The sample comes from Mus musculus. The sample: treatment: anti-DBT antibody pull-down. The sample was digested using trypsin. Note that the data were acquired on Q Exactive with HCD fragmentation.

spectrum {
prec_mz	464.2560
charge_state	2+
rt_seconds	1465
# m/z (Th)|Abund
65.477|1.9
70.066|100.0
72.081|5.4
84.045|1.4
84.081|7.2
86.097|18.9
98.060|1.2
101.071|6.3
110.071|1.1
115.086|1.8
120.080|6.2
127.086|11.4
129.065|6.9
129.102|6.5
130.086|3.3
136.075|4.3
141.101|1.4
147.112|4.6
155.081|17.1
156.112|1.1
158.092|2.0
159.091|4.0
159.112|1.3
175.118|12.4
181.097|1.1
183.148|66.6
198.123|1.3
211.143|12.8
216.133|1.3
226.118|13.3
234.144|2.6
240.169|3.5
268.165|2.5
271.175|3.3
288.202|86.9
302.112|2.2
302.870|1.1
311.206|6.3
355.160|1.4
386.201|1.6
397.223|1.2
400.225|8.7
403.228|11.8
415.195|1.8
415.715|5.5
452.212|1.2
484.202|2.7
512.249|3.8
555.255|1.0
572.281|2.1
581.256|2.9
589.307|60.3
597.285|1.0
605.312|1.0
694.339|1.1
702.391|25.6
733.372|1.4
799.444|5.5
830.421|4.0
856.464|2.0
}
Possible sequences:
- AGPIWDLR 0.99
Mods: none
Monoisotopic mass: 926.4974 Da
Precursor error: +0.0 ppm
Bond coverage: 7 of 7
Observed mass: 926.497 Da
Fragment assignments: 175.12 y1 +R; 288.20 y2 +L; 403.23 y3 +D; 589.31 y4 +W; 702.39 y5 +I; 799.44 y6 +P; 400.23 y6(2+); 856.46 y7 +G; 129.07 b2 +AG; 226.12 b3 +P; 158.09 y1-17; 271.18 y2-17; 386.20 y3-17; 572.28 y4-17; 101.07 a2; 198.12 a3; 127.09 internal GP-28; 155.08 internal GP; 183.15 internal PI-28; 211.14 internal PI; 268.17 internal GPI; 302.11 internal WD; 397.22 internal PIW; 415.20 internal IWD; 512.25 internal PIWD; 70.07 P immonium; 86.10 L/I immonium; 159.09 W immonium